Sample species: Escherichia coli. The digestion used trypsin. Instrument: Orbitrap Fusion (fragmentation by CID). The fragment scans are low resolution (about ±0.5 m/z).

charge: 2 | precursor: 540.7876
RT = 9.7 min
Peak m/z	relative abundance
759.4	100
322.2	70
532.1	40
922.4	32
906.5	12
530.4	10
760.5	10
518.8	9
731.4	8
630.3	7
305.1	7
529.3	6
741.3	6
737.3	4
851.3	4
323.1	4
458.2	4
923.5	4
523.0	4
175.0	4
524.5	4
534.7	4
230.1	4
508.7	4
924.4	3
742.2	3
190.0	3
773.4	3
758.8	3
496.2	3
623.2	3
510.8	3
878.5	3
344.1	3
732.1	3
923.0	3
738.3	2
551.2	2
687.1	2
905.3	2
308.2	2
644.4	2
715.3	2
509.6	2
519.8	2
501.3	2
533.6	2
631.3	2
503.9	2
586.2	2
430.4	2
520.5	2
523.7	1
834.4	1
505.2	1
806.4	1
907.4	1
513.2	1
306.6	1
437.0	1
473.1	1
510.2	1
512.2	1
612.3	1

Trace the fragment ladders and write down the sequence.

The 2+ precursor ion, m/z 540.7876, has neutral mass 1079.561 Da.

y ions: C-terminus first, starting mass water plus a proton (19.018):
y1 175.0: +156.0 = R
y2 322.2: +147.2 = F
y 623.2: +301.0 = possibly D + W
y 737.3: +114.1 = N
Intact peptide (MH+) less the final y ion: 343.3 = N with the terminal +229.16

b ladder (N-terminus first), start = proton (1.007):
b1 344.1: +343.1 = N with the terminal +229.16
b2 458.2: +114.1 = N
b3 529.3: +71.1 = A
b4 630.3: +101.0 = T
b5 759.4: +129.1 = E
b6 906.5: +147.1 = F
From the last b ion to the whole peptide (MH+ - H2O): 156.1 = R

The spectrum matches (+229.16)-NNATEFR, whose calculated mass is 1079.556 Da.

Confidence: secure, 98%
Identified fragments: y1 at 175.0, y2-NH3 at 305.1, y2 at 322.2, b1 at 344.1, b2 at 458.2, b3 at 529.3, prec-H2O++ at 532.1, y5 at 623.2, b4 at 630.3, b4 isotope at 631.3, a5 at 731.4, y6 at 737.3, y6 isotope at 738.3, b5-H2O at 741.3, b5 at 759.4, b5 isotope at 760.5, a6 at 878.5, b6 at 906.5, b6 isotope at 907.4